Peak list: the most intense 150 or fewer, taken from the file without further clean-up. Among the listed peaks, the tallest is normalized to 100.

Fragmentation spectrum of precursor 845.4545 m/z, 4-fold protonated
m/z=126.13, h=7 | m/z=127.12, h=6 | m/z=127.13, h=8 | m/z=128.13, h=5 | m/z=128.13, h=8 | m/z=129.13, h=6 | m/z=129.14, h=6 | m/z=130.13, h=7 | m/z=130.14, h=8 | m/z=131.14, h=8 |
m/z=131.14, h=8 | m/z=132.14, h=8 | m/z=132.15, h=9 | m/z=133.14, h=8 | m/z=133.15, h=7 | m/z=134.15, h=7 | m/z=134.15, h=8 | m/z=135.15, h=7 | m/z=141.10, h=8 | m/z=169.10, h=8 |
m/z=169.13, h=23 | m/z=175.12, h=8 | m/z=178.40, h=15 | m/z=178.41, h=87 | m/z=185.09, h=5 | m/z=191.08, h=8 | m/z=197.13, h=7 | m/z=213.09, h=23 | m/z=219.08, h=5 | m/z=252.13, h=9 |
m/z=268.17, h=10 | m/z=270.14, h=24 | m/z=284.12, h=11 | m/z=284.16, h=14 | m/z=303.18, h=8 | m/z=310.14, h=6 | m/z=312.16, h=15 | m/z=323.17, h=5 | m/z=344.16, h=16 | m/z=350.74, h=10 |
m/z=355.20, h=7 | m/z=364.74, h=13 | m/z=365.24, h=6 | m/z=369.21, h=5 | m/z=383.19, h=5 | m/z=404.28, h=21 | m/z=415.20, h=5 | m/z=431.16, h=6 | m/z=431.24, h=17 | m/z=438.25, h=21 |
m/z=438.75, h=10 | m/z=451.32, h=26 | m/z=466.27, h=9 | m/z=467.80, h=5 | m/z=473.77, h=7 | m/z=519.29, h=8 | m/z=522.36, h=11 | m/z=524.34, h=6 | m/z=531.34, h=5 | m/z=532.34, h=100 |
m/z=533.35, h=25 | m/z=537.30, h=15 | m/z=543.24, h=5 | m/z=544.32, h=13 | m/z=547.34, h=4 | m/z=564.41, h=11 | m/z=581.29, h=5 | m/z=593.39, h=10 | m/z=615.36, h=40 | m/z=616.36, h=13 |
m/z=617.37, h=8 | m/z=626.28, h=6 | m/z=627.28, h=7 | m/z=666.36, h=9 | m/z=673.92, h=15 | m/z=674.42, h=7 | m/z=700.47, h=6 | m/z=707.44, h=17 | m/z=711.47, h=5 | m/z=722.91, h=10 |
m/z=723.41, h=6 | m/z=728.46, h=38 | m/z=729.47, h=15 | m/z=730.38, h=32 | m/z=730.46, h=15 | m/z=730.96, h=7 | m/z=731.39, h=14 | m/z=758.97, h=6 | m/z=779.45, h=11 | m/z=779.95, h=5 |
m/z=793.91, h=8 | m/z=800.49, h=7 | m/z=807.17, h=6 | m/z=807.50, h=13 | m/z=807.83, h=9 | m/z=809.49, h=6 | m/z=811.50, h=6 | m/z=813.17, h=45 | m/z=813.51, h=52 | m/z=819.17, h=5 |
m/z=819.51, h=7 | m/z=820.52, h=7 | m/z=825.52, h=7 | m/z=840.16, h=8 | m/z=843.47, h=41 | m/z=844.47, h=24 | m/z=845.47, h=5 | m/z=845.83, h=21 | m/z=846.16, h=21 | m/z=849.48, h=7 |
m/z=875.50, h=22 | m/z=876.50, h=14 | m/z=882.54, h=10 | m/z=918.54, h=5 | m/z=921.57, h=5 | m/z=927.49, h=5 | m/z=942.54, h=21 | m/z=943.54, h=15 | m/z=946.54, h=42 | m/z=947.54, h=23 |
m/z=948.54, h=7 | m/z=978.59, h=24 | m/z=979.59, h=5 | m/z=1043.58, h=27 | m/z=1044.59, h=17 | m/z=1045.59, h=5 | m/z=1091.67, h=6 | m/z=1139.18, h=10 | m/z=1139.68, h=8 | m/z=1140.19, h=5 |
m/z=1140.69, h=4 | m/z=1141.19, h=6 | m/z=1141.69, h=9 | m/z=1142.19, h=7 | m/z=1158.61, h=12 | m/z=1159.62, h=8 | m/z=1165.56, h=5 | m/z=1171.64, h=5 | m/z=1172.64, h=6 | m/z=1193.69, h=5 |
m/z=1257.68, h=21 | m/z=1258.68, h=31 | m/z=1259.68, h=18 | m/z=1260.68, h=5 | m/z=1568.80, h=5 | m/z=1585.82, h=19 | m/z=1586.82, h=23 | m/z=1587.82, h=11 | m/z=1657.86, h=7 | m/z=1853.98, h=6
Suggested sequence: [+304.2071]-VQPVM[+15.9949]APDVPATPVAPTESQTVLDALQQR (confidence 99%)
Modifications: a TMTpro tag on the N-terminus and oxidation on M5 | Matched intensity: 57% | Precursor neutral mass: 3377.789 Da
Matched peaks: 532.34 is b2, 946.54 is b6, 843.47 is y7, 615.36 is y5, 728.46 is b4, 730.38 is y6, 1258.68 is y11, 1043.58 is b7, 533.35 is b2 13C, 270.14 is internal PAT, 844.47 is y7 13C, 947.54 is b6 13C, 1586.82 is y14 13C, 875.50 is b5, 1257.68 is b9, 404.28 is b1, 942.54 is y8, 1585.82 is y14, 1259.68 is y11 13C, 1044.59 is b7 13C, 431.24 is y3, 344.16 is internal PVM[+15.9949], 729.47 is b4 13C, 537.30 is internal PATPVA, 943.54 is y8 13C, 312.16 is internal PDV, 731.39 is y6 13C, 876.50 is b5 13C, 544.32 is y4, 616.36 is y5 13C, 1158.61 is b8, 1587.82 is y14 13C2, 284.12 is internal APD, 268.17 is internal VPA, 882.54 is b6-CH4SO, 132.15 is reporter ion, 252.13 is internal PAT-H2O, 466.27 is internal PATPV, 132.14 is reporter ion, 133.14 is reporter ion, 128.13 is reporter ion, 1159.62 is b8 13C, 131.14 is reporter ion, 303.18 is y2, 134.15 is reporter ion, 131.14 is reporter ion, 130.14 is reporter ion, 175.12 is y1, 127.13 is reporter ion, 133.15 is reporter ion, 134.15 is reporter ion, 948.54 is b6 13C2, 135.15 is reporter ion, 126.13 is reporter ion, 627.28 is internal PVM[+15.9949]APD, 130.13 is reporter ion, 129.13 is reporter ion, 129.14 is reporter ion, 1172.64 is y10 13C, 431.16 is internal M[+15.9949]APD, 811.50 is b5-CH4SO, 700.47 is a4, 127.12 is reporter ion, 128.13 is reporter ion, 979.59 is b7-CH4SO, 369.21 is internal VPAT, 1045.59 is b7 13C2, 1171.64 is y10, 543.24 is internal PTESQ, 1193.69 is b9-CH4SO, 845.47 is y7 13C2, 918.54 is a6, 1260.68 is y11 13C2, 1568.80 is y14-NH3, 415.20 is internal PVM[+15.9949]A, 383.19 is internal APDV, 581.29 is internal PDVPAT

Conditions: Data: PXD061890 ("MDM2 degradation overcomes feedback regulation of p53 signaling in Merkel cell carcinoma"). This one is from Homo sapiens. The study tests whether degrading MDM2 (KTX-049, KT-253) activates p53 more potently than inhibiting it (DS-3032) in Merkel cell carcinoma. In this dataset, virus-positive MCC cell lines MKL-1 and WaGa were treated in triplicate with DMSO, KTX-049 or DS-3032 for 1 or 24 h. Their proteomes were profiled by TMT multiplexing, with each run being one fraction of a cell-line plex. The proteins were cleaved with trypsin. Spectra from Orbitrap Fusion Lumos, fragmentation method HCD.